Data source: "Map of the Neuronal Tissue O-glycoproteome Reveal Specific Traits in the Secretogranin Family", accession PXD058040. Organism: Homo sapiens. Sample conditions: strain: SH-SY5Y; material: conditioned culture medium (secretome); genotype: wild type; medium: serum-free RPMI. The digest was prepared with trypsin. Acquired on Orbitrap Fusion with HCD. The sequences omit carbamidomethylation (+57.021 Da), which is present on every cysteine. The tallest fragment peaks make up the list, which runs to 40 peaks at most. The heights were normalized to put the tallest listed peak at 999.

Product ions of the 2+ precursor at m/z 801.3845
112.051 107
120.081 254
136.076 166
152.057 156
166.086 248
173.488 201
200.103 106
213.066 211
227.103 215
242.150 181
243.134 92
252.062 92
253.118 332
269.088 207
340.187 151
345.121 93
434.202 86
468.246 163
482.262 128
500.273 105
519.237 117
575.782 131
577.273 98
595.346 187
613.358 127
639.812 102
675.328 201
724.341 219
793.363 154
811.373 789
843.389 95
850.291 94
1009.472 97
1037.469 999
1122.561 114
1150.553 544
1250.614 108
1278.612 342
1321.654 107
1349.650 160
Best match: RFGSEFSPELQASF
Estimated confidence: firm
Next best: none close
Chemical formula: C73H104N18O23; Calculated monoisotopic mass: 1600.7522 Da; Share of listed intensity explained: 76%; Bond coverage: 8 of 13; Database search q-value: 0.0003; Measured neutral mass: 1600.754 Da; Termini: one end was not made by the enzyme; Residues the ladder does not order: R1-E5, P8-E9
Ion assignments:
112.051 107 unassigned
120.081 254 F immonium
136.076 166 unassigned
152.057 156 unassigned
166.086 248 y1
173.488 201 unassigned
200.103 106 internal-QA
213.066 211 unassigned
227.103 215 internal-PE
242.150 181 internal-LQ
243.134 92 internal-EL
252.062 92 unassigned
253.118 332 y2
269.088 207 unassigned
340.187 151 internal-PEL
345.121 93 unassigned
434.202 86 y4-H2O
468.246 163 internal-PELQ
482.262 128 unassigned
500.273 105 unassigned
519.237 117 b9++
575.782 131 b10++
577.273 98 b5
595.346 187 unassigned
613.358 127 unassigned
639.812 102 b11++
675.328 201 b12++
724.341 219 b6
793.363 154 b7-H2O
811.373 789 b7
843.389 95 unassigned
850.291 94 unassigned
1009.472 97 a9
1037.469 999 b9
1122.561 114 a10
1150.553 544 b10
1250.614 108 a11
1278.612 342 b11
1321.654 107 a12
1349.650 160 b12